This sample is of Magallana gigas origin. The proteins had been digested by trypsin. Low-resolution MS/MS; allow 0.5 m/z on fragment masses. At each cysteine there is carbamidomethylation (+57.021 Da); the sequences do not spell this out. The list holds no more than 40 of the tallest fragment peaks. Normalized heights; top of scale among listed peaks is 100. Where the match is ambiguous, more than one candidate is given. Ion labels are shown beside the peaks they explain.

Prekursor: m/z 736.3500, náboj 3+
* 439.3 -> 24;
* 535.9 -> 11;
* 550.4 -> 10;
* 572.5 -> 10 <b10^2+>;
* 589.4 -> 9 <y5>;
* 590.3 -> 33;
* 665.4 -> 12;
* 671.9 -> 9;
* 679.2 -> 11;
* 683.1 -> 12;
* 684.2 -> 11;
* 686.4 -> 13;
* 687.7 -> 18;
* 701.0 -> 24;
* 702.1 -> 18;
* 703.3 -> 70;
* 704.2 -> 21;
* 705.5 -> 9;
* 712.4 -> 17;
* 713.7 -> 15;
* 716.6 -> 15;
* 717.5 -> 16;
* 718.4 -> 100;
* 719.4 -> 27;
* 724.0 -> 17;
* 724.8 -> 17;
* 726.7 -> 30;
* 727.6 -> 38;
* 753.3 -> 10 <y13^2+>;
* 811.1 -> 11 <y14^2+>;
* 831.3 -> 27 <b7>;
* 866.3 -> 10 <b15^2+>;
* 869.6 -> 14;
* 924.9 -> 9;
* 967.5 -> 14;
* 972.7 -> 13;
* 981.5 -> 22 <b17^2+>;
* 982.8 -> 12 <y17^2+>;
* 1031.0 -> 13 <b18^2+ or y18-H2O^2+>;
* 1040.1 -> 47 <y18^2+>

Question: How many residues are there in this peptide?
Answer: Number of residues: 19.

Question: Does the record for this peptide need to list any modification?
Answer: No, nothing to report.

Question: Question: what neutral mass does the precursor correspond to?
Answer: 2206.028 Da [(m/z − 1.00728) × 3].

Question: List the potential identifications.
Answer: KNQTDDEKQGTEEDITEVK
How sure: 99%
Next best: none found

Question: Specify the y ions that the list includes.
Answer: y5, y13, y14, y17 and y18.

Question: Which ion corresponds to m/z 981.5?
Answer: That peak, m/z 981.5, is b17^2+: the first 17 residues (KNQTDDEKQGTEEDITE), charge 2+.

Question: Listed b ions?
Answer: b7, b10, b15 and b17.

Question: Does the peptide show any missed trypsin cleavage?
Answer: 2, namely after K1 and K8.